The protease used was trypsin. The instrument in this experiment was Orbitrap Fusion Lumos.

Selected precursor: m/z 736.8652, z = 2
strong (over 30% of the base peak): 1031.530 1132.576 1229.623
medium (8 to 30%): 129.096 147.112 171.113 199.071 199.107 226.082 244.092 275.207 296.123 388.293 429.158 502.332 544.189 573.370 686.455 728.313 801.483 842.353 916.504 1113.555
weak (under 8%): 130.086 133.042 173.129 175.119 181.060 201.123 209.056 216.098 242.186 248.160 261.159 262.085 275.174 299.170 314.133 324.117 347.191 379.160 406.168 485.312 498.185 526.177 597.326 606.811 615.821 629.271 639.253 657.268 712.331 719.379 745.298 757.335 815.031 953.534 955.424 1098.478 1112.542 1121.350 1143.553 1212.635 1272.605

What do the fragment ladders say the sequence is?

The neutral mass of the precursor (m/z 736.8652, 2+) is 1471.716 Da.

y series, reading in from the C-terminus, initial value water plus a proton (19.018):
y1 147.112: +128.094 = K
y2 275.207: +128.095 = K
y3 388.293: +113.086 = L/I
y4 502.332: +114.039 = N
y5 573.370: +71.038 = A
y6 686.455: +113.085 = L/I
y7 801.483: +115.028 = D
y8 916.504: +115.021 = D
y9 1031.530: +115.026 = D
y10 1132.576: +101.046 = T
y11 1229.623: +97.047 = P
Taking the last y ion from MH+ leaves 243.10 = a gap (could be D + Q, or E + N, or G + W, in either order)

Sequence with mass gaps: <243.10>PTDDDLANLKK. Mass does not tell L from I, so L stands for either.

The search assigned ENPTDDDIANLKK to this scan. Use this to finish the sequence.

- EN: calculated 243.086, observed 243.10
The whole peptide comes to 1471.715 Da, against 1471.716 measured.

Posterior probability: 99%
Peak annotations: [(130.086, "y1-NH3+"), (147.112, "y1+"), (171.113, "internal-PT-CO"), (199.107, "internal-PT"), (216.098, "a2+"), (226.082, "b2-H2O+"), (242.186, "internal-LK"), (244.092, "b2+"), (275.207, "y2+"), (296.123, "internal-PTD-H2O"), (299.170, "internal-IAN"), (314.133, "internal-PTD"), (324.117, "b3-NH3+"), (388.293, "y3+"), (429.158, "internal-PTDD"), (485.312, "y4-NH3+"), (502.332, "y4+"), (544.189, "internal-PTDDD"), (573.370, "y5+"), (606.811, "y11-NH3++"), (657.268, "internal-PTDDDI"), (686.455, "y6+"), (801.483, "y7+"), (916.504, "y8+"), (1031.530, "y9+"), (1132.576, "y10+"), (1229.623, "y11+")]